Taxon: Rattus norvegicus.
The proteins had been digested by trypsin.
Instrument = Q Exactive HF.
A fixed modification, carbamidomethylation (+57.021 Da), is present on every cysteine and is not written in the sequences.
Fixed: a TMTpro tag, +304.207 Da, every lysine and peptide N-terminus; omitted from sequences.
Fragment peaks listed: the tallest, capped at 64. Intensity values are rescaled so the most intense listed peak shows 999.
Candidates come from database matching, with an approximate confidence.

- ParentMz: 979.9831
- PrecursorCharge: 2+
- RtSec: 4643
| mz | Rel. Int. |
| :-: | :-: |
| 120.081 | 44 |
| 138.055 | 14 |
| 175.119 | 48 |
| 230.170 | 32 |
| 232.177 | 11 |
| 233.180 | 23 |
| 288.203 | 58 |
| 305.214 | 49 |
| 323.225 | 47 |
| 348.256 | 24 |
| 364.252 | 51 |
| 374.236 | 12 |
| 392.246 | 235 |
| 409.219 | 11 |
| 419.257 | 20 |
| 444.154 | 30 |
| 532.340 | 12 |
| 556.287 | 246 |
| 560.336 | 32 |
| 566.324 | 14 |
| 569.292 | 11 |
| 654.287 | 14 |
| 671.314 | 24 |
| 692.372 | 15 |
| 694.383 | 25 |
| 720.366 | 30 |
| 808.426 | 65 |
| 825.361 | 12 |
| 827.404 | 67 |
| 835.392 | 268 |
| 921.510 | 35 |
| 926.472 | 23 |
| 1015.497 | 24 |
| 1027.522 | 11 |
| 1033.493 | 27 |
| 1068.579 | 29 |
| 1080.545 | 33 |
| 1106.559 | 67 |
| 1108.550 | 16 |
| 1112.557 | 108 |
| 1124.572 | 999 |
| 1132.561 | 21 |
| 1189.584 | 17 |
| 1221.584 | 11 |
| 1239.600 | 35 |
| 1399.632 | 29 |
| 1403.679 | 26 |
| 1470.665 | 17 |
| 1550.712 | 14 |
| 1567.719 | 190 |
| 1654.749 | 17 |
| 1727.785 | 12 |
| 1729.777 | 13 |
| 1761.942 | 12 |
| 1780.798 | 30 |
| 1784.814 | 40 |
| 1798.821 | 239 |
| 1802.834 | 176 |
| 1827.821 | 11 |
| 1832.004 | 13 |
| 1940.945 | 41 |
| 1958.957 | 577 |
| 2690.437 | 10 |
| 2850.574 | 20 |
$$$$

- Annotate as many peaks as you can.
  175.12 [y1 +R], 409.22 [y3 +FS], 556.29 [y4 +F], 671.31 [y5 +D], 827.40 [y7 +GV], 926.47 [y8 +V], 1027.52 [y9 +T], 1124.57 [y10 +P], 1239.60 [y11 +D], 1399.63 [y12 +C], 1470.67 [y13 +A], 1567.72 [y14 +P], 392.25 [b1 +S], 560.34 [b3 +PA], 720.37 [b4 +C], 835.39 [b5 +D], 1033.49 [b7 +PT], 1132.56 [b8 +V], 1189.58 [b9 +G], 1403.68 [b11 +VD], 654.29 [y5-NH3], 1106.56 [y10-H2O], 1221.58 [y11-H2O], 364.25 [a1], 532.34 [a3], 692.37 [a4], 1958.96 [precursor], 444.15 [internal PACD], 569.29 [internal PTVGVD], 120.08 [imm(F)], 305.21 [cleaved tag]

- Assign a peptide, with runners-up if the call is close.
  SPACDPTVGVDFFSR (prob. 0.99)

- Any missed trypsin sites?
  No missed sites.

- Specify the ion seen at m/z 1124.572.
  You are looking at y10 at m/z 1124.572, which corresponds to the last 10 residues (PTVGVDFFSR), charge 1+.

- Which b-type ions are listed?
  b1, b3, b4, b5, b7, b8, b9 and b11.